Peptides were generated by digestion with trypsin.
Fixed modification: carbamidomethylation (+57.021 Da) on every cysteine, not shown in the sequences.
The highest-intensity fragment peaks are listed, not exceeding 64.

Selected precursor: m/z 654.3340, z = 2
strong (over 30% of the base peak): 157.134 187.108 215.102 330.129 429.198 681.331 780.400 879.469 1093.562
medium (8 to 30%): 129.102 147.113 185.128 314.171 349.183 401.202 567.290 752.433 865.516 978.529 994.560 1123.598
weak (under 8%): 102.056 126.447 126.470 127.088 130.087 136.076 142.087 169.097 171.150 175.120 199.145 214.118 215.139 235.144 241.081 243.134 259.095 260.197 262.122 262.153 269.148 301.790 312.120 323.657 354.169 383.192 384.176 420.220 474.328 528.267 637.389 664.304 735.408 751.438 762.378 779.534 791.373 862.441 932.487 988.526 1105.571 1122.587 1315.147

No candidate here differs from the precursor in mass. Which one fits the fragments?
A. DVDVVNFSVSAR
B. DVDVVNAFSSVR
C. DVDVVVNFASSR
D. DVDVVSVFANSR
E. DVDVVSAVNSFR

Option C. The b and y ion matches total 9 for A, 9 for B, 14 for C, 11 for D and 9 for E.

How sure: 99%
Labelled peaks: 879.469 = y8, 780.400 = y7, 330.129 = b3, 187.108 = a2, 215.102 = b2, 1093.562 = y10, 681.331 = y6, 429.198 = b4, 978.529 = y9, 314.171 = int. VDV, 401.202 = a4, 567.290 = y5, 349.183 = y3, 420.220 = y4, 175.120 = y1, 528.267 = b5, 199.145 = int. VV, 312.120 = b3-18, 171.150 = int. VV-28, 664.304 = y6-17, 862.441 = y8-17, 262.153 = y2, 214.118 = int. VN